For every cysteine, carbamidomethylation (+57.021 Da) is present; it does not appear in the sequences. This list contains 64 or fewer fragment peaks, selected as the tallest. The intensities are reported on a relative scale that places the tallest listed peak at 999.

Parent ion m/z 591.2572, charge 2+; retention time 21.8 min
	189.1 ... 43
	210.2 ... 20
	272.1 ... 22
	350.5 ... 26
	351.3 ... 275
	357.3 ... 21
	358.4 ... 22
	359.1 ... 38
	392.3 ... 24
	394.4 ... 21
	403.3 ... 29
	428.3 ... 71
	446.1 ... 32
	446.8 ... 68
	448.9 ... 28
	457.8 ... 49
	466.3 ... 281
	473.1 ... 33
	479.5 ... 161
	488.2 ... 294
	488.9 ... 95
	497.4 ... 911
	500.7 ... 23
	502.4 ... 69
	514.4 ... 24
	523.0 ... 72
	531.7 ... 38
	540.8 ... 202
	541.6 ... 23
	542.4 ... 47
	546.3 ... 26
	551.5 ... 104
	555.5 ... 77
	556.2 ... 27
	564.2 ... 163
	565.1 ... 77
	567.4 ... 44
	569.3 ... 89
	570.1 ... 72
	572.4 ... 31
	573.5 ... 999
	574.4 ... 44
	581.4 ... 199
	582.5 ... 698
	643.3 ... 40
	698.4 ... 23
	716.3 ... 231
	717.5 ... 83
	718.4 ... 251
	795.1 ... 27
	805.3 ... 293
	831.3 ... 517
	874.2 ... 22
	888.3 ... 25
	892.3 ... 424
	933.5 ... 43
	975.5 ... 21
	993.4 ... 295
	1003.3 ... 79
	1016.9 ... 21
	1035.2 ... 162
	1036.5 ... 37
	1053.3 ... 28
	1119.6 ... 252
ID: TSTSSHDDGFK
Estimated probability: 99%
Precursor mass error: +0.2 ppm; Measured neutral mass: 1180.500 Da
Matched peaks: 189.1: b2; 272.1: b3-H2O; 351.3: y3; 403.3: y7++; 446.1: b5-H2O; 446.8: y8++; 466.3: y4; 488.2: y9-H2O++; 497.4: y9++; 540.8: y10++; 564.2: y5-NH3; 565.1: y5-NH3 13C; 581.4: y5; 582.5: precursor-H2O++; 698.4: b7-H2O; 716.3: b7; 718.4: y6; 805.3: y7; 831.3: b8; 888.3: b9; 892.3: y8; 975.5: y9-H2O; 993.4: y9; 1035.2: b10

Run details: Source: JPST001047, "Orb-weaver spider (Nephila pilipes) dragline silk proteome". The sample comes from Nephila pilipes. Conditions of this sample: material: dragline silk. The digestion used trypsin. The mass spectrometer was LTQ Orbitrap. Low-resolution MS/MS; allow 0.5 m/z on fragment masses.